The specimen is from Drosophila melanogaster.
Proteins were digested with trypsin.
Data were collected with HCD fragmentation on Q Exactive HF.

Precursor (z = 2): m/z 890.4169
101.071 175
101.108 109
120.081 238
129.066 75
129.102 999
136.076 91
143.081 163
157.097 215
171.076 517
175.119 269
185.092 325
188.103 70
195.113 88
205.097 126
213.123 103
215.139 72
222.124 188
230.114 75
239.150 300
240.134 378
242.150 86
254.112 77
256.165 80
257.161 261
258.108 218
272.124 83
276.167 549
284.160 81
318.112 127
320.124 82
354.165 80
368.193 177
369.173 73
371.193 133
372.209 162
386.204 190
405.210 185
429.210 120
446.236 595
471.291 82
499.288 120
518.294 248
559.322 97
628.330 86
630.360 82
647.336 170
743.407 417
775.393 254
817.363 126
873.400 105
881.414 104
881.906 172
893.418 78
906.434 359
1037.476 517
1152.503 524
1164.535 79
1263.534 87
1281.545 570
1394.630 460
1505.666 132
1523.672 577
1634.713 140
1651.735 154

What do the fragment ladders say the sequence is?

The 2+ precursor ion, m/z 890.4169, has neutral mass 1778.819 Da.

From a start of water plus a proton (19.018), the y ions read from the C-terminal end:
y1 175.119: +156.101 = R
y2 276.167: +101.048 = T
y3 405.210: +129.043 = E
y4 518.294: +113.084 = L/I
y5 647.336: +129.042 = E
y6 775.393: +128.057 = Q
y7 906.434: +131.041 = M
y8 1037.476: +131.042 = M
y9 1152.503: +115.027 = D
y10 1281.545: +129.042 = E
y11 1394.630: +113.085 = L/I
y12 1523.672: +129.042 = E
y13 1651.735: +128.063 = Q
Subtracting the last y ion from MH+: 128.09 = K

Here is the b series, read from the N-terminus and starting from a proton (1.007):
b2 257.161: +256.154 = tentatively K + Q, order unknown
b3 386.204: +129.043 = E
b4 499.288: +113.084 = L/I
b5 628.330: +129.042 = E

The match is the peptide KQELEDMMQELETR. Its calculated mass is 1778.818 Da. The steps do not tell L from I, so the letters chosen there are not shown by the ladders.

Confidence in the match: 0.99
Annotation: 101.071 imm. Q | 101.108 a1 | 175.119 y1 | 230.114 int(QE-CO) | 239.150 b2-H2O | 240.134 b2-NH3 | 257.161 b2 | 258.108 int(QE) | 276.167 y2 | 368.193 b3-H2O | 369.173 b3-NH3 | 371.193 int(QEL) | 386.204 b3 | 405.210 y3 | 471.291 a4 | 499.288 b4 | 518.294 y4 | 628.330 b5 | 647.336 y5 | 775.393 y6 | 817.363 y13-H2O(2+) | 881.414 precursor-H2O(2+) | 881.906 precursor-NH3(2+) | 906.434 y7 | 1037.476 y8 | 1152.503 y9 | 1263.534 y10-H2O | 1281.545 y10 | 1394.630 y11 | 1505.666 y12-H2O | 1523.672 y12 | 1634.713 y13-NH3 | 1651.735 y13